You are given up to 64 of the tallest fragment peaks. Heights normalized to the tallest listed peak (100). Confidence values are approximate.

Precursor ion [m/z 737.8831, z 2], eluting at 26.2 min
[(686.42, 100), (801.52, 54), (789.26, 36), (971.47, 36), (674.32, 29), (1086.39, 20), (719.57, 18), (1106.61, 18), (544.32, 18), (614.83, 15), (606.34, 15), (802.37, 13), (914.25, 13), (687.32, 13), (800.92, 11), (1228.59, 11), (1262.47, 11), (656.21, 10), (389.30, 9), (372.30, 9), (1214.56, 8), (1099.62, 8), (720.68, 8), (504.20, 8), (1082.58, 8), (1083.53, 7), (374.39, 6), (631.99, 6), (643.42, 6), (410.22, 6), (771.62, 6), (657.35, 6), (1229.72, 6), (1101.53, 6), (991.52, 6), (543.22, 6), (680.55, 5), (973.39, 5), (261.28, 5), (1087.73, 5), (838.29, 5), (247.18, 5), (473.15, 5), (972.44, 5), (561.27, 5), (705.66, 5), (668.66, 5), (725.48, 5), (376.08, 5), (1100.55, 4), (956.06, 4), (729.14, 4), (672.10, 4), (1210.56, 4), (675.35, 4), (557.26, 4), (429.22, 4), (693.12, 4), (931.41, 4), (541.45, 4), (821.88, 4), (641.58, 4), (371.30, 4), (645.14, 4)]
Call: FVEQGIDPSIQNK
ID confidence: 0.99
Modifications: none
Formula: C65H103N17O22
Monoisotopic mass: 1473.7464 Da
Precursor error: +3.6 ppm
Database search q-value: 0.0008
Source protein: Uncharacterized protein (Tb03.48K5.840, Q582N1)
Organism: Trypanosoma brucei
Observed mass: 1473.752 Da
Interpreted peaks: 686.42 y6+; 801.52 y7+; 789.26 b7+; 971.47 y9+; 674.32 b6+; 1086.39 b10+; 544.32 b5-NH3+; 614.83 y11++; 802.37 y7+ iso1; 914.25 y8+; 687.32 y6+ iso1; 1228.59 y11+; 656.21 b6-H2O+; 389.30 y3+; 1214.56 b11+; 1099.62 y10+; 504.20 b4+; 1082.58 y10-NH3+; 1229.72 y11+ iso1; 543.22 b5-H2O+; 973.39 b9+; 261.28 y2+; 247.18 b2+; 972.44 y9+ iso1; 561.27 b5+; 376.08 b3+; 1100.55 y10+ iso1; 1210.56 y11-H2O+; 675.35 b6+ iso1; 371.30 y3-H2O+

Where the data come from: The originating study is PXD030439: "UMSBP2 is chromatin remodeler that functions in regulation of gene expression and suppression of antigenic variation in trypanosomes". Species: Trypanosoma brucei. Sample details: material: cell lysate; treatment: affinity pull-down with TbUMSBP2 bait; extract: high-salt eluate, SDS-PAGE gel band, tryptic digest. Protease for the digest: trypsin. Which instrument and fragmentation? LTQ Orbitrap and CID. Fragment m/z values are accurate only to about 0.5.